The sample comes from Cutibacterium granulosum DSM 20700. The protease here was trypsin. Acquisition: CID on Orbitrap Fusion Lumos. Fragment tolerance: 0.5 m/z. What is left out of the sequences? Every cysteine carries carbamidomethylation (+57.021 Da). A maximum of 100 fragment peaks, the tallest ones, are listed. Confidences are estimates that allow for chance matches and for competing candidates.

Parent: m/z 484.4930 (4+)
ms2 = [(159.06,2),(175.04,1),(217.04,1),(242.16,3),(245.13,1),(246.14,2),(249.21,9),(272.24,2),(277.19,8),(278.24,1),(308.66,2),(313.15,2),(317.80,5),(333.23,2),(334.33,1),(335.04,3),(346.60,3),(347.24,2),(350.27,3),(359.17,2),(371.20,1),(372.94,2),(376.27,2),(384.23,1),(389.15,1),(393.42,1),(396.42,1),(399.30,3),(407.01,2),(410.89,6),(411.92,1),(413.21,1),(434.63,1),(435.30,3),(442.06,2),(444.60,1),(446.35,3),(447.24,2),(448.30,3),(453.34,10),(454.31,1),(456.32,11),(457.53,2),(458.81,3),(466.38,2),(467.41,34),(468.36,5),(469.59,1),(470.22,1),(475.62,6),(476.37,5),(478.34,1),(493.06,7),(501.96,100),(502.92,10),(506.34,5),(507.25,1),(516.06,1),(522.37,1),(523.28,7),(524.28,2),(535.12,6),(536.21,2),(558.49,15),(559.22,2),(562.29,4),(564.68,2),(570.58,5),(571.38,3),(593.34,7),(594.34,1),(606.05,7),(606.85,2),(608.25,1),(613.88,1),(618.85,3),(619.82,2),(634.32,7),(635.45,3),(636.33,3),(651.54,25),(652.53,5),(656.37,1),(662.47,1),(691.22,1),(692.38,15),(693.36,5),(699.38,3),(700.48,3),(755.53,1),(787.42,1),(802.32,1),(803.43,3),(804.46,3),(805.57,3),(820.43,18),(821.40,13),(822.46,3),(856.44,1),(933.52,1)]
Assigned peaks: 453.34 y7(2+), 501.96 y8(2+), 558.49 y9(2+), 651.54 y10(2+), 506.34 b4, 634.32 b5, 820.43 b6, 467.41 b7(2+), 803.43 b6-NH3, 507.25 b4 iso1, 635.45 b5 iso1
Best match: IMNFQWLPPSHYHHK
Match confidence: 99%
Modifications: none
Calculated mass: 1933.9410 Da
Mass error: +1.0 ppm
Matched intensity: 44%
Bonds covered: 5 of 14
Source protein: Glycosyltransferase family 1 protein (L860_04240, A0A9X5LUZ8)
Observed mass: 1933.943 Da